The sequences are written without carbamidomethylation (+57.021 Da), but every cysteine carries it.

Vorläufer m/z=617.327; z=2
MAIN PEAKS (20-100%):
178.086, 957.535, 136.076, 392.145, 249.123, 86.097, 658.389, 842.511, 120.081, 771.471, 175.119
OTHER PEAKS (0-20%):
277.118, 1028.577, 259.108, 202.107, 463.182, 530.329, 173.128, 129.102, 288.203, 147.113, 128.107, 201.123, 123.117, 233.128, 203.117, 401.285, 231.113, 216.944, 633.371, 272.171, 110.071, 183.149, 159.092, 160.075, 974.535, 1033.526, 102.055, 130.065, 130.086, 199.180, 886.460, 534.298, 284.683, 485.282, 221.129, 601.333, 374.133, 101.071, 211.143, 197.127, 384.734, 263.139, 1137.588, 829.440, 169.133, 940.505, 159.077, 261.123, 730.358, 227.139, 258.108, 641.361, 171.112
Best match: [Acetyl]-YADALQEIIR
Match confidence: 80%
Competing matches: another sequence or form - 20%
Measured neutral mass: 1232.639 Da
Fragment assignments: 175.119 -> y1, 288.203 -> y2, 401.285 -> y3, 530.329 -> y4, 658.389 -> y5, 771.471 -> y6, 842.511 -> y7, 957.535 -> y8, 1028.577 -> y9, 277.118 -> b2, 392.145 -> b3, 463.182 -> b4, 641.361 -> y5-NH3, 940.505 -> y8-NH3, 259.108 -> b2-H2O, 374.133 -> b3-H2O, 178.086 -> a1, 249.123 -> a2, 258.108 -> internal QE, 86.097 -> imm. L/I, 101.071 -> imm. Q, 102.055 -> imm. E, 136.076 -> imm. Y

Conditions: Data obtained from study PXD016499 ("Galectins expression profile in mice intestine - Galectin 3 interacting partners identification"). Source organism: Mus musculus. The sample: strain: C57BL/6; material: jejunum enterocytes. Enzymatic digestion was performed using trypsin. MS2 fragmentation method: HCD.